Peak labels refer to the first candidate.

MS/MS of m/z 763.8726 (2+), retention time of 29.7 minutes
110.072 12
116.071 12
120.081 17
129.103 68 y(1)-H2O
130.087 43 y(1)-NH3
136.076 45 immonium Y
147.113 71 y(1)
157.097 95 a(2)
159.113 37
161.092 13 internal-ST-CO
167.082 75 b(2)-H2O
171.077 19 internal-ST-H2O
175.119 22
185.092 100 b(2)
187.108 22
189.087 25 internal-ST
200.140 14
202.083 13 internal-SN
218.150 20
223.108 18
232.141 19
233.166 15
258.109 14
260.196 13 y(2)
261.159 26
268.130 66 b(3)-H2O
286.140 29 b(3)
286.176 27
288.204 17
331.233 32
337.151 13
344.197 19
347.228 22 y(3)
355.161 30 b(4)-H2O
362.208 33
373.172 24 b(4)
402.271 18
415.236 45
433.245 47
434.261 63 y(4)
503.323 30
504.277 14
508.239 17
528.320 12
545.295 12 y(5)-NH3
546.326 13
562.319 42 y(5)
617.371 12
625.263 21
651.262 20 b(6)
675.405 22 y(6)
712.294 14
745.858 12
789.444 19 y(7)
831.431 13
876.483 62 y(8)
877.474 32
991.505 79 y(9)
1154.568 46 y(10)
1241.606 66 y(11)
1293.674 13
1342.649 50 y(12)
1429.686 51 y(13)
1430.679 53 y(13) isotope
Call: PSTSYDSNLQSSLK (high, 99%)
Formula: C64H103N17O26
Mass error: +3.0 ppm
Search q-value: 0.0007
Precursor neutral mass: 1525.731 Da

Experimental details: Peptides were generated by digestion with trypsin. MS/MS fragmentation: HCD.